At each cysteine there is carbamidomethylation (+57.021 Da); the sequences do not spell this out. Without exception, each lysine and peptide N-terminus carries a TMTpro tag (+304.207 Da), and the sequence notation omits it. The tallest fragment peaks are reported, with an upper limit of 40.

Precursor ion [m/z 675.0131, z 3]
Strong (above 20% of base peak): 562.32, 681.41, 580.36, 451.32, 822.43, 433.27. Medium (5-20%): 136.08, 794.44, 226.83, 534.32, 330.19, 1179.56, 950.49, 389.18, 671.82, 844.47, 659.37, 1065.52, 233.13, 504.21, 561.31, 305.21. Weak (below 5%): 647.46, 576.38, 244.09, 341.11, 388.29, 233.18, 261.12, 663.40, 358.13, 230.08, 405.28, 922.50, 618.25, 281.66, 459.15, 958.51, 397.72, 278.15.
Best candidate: QEPYQDNYTEK 99%
PTMs: only the fixed ones
Chemical formula: C77[13C]14H137N17[15N]4O30
Calculated monoisotopic mass: 2022.0191 Da
Precursor mass error: -0.8 ppm
Backbone bonds with an ion: 10 of 10
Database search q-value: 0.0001
Source protein: Bdellovibrio beta-sandwich domain-containing protein (Bd1859, Q6MLZ4)
Precursor neutral mass: 2022.017 Da
Peak assignments:
  451.32 y1
  580.36 y2
  681.41 y3
  844.47 y4
  958.51 y5
  433.27 b1
  562.32 b2
  659.37 b3
  822.43 b4
  950.49 b5
  1065.52 b6
  1179.56 b7
  663.40 y3-18
  405.28 a1
  534.32 a2
  794.44 a4
  922.50 a5
  230.08 DN internal
  233.13 PY-28 internal
  244.09 QD internal
  261.12 PY internal
  358.13 QDN internal
  389.18 PYQ internal
  504.21 PYQD internal
  618.25 PYQDN internal
  136.08 immonium Y
  305.21 tag ion

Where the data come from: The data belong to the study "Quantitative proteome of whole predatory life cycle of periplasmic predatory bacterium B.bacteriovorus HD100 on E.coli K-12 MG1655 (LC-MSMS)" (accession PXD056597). This sample is of Bdellovibrio bacteriovorus HD100 origin. Recorded for this sample: strain: HD100 and K-12 MG1655; material: cell pellet; genotype: wild type; medium: Ca/HEPES buffer. Protease: trypsin. The measurements were made on Orbitrap Fusion Lumos.